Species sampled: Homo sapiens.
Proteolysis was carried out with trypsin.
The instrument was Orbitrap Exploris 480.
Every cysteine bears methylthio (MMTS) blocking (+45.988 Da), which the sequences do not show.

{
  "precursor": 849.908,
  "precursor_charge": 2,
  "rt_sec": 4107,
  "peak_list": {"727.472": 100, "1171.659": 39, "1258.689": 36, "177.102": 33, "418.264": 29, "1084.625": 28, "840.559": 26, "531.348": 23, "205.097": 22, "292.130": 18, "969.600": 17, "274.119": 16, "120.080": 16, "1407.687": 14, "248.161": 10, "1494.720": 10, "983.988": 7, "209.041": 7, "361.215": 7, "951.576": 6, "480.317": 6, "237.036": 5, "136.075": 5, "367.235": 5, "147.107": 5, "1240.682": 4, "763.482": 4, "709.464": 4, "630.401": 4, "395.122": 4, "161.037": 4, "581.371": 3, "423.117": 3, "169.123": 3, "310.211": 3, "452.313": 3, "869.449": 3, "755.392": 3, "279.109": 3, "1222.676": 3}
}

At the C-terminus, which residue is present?
K (lysine).

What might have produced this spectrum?
GFSCSSDELPVLGLTK
ID confidence: 0.99

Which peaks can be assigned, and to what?
120.080 -> imm F, 177.102 -> a2+, 205.097 -> b2+, 209.041 -> int. SC-CO, 237.036 -> int. SC, 248.161 -> y2+, 274.119 -> b3-H2O+, 292.130 -> b3+, 310.211 -> int. LPV, 367.235 -> int. PVLG, 418.264 -> y4+, 423.117 -> b4-H2O+, 480.317 -> int. PVLGL, 531.348 -> y5+, 709.464 -> y7-H2O+, 727.472 -> y7+, 840.559 -> y8+, 969.600 -> y9+, 1084.625 -> y10+, 1171.659 -> y11+, 1240.682 -> y12-H2O+, 1258.689 -> y12+, 1407.687 -> y13+, 1494.720 -> y14+

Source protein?
Galectin-3-binding protein (LGALS3BP, Q08380), residues 493 to 508.

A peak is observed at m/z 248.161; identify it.
mz=248.161; ion=y2+; description=the last 2 residues (TK), charge 1+

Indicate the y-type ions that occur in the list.
y2, y4, y5, y7, y8, y9, y10, y11, y12, y13 and y14.

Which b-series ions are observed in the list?
b2 and b3.